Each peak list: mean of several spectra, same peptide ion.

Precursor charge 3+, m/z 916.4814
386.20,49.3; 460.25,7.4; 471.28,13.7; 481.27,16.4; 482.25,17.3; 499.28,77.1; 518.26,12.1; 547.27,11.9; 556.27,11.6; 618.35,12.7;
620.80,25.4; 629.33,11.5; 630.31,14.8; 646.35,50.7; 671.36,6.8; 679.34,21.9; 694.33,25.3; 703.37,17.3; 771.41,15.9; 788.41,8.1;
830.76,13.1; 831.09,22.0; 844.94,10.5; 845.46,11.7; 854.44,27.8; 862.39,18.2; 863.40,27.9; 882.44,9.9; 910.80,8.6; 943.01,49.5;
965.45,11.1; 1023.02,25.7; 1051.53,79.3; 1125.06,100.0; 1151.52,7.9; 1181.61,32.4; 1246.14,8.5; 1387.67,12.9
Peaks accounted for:
- 386.20: b4+
- 460.25: int(AQIF)
- 471.28: a5+
- 481.27: b5-H2O+
- 482.25: b5-NH3+
- 499.28: b5+
- 618.35: a6+
- 646.35: b6+
- 671.36: y13++
- 703.37: b7+
- 771.41: y15++
- 830.76: y23+++
- 831.09: y23+++ 13C
- 844.94: y16++
- 845.46: y16++ 13C
- 854.44: y24+++
- 863.40: b8+
- 910.80: p-NH3+++
- 943.01: y18++
- 1023.02: y19++
- 1051.53: y20++
- 1125.06: y21++
- 1181.61: y22++
First choice: SVAQIFGC[Carbamidomethyl]PVFTVQRPDSASLGAALR
Match probability: 0.90
Close rivals: none close
Modifications: carbamidomethylation on C8; Calculated monoisotopic mass: 2746.4225 Da; Bond coverage: 10 of 25

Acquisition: Source species: Zea mays. Fragmentation = CID.